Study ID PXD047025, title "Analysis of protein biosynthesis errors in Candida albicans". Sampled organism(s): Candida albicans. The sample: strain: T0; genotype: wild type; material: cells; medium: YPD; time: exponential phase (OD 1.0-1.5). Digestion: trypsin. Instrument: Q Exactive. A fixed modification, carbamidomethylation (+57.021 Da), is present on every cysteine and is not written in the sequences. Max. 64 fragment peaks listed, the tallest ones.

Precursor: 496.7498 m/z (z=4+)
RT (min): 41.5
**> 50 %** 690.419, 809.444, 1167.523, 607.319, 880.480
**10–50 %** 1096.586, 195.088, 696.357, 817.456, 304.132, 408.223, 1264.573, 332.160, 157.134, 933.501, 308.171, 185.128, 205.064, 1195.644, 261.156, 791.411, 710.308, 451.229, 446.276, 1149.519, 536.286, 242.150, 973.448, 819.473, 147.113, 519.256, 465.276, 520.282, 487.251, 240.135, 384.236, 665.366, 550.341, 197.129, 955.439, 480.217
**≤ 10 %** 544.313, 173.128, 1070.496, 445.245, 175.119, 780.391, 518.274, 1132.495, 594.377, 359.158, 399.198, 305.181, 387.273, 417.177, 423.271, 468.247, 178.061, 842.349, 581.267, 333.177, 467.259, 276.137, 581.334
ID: GHLGDTEVDKDPLAQFNK, probability 0.99
Modified residues: none
Molecular formula: C86H134N24O30
Theoretical neutral mass: 1982.9698 Da
Explained intensity: 32%
Bond coverage: 12 of 17
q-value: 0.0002
Ion assignments: b11 at 1167.523, y5 at 607.319, b2 at 195.088, y7 at 817.456, y3 at 408.223, b12 at 1264.573, b3 at 308.171, y2 at 261.156, b7 at 710.308, b11-H2O at 1149.519, y4 at 536.286, y1 at 147.113, y4-NH3 at 519.256, b5 at 480.217, y4-H2O at 518.274, internal-DKD at 359.158, b6 at 581.267